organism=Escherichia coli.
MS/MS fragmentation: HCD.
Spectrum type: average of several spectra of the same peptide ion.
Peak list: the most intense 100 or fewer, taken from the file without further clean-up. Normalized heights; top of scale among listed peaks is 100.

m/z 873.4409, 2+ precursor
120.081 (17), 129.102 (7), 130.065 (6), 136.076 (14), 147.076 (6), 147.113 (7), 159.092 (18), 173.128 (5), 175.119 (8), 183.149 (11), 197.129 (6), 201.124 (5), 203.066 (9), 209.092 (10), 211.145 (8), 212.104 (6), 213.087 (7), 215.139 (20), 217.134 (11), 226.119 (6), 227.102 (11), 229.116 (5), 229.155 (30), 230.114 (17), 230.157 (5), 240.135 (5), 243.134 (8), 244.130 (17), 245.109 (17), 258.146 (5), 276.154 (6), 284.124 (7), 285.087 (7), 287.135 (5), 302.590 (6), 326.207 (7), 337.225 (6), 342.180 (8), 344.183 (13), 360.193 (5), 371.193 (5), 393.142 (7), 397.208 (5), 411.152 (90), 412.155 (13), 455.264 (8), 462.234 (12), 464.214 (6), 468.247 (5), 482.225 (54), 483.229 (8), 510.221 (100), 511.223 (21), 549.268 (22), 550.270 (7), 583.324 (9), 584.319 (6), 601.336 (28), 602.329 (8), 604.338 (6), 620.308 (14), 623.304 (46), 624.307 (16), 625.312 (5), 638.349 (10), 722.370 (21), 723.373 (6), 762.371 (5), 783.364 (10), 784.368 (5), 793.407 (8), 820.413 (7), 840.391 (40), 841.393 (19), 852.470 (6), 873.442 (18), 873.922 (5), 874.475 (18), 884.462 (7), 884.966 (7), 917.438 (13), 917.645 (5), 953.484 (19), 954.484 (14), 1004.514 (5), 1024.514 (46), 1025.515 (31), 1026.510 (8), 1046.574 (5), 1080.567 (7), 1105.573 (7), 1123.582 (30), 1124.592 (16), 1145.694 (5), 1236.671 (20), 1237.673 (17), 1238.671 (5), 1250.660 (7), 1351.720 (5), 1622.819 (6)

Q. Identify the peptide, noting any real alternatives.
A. Q(pyro)PSDVLVALGYASWEK (99%)

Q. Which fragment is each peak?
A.
m/z 510.221: b_5
m/z 411.152: b_4
m/z 482.225: a_5
m/z 1024.514: y_9
m/z 623.304: b_6
m/z 840.391: y_7
m/z 1025.515: y_9 isotope
m/z 1123.582: y_10
m/z 549.268: y_4
m/z 511.223: b_5 isotope
m/z 722.370: b_7
m/z 1236.671: y_11
m/z 953.484: y_8
m/z 841.393: y_7 isotope
m/z 159.092: imm. W
m/z 873.442: precursor^2+
m/z 1237.673: y_11 isotope
m/z 1124.592: y_10 isotope
m/z 624.307: b_6 isotope
m/z 620.308: y_5
m/z 954.484: y_8 isotope
m/z 136.076: imm. Y
m/z 412.155: b_4 isotope
m/z 462.234: y_3
m/z 783.364: y_6
m/z 209.092: b_2
m/z 203.066: internal SD
m/z 483.229: a_5 isotope
m/z 793.407: b_8
m/z 1026.510: y_9 2nd isotope
m/z 393.142: b_4-H2O
m/z 550.270: y_4 isotope
m/z 147.113: y_1
m/z 129.102: y_1-H2O
m/z 1105.573: y_10-H2O
m/z 723.373: b_7 isotope
m/z 276.154: y_2
m/z 258.146: y_2-H2O
m/z 625.312: b_6 2nd isotope
m/z 1238.671: y_11 2nd isotope
m/z 784.368: y_6 isotope

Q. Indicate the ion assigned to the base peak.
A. The identity of the m/z 510.221 peak is b_5: the first 5 residues (QPSDV), charge 1+.

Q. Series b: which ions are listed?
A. b2, b4, b5, b6, b7 and b8.

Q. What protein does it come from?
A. UPF0301 protein YqgE (yqgE, P0A8W5), residues 120 to 135.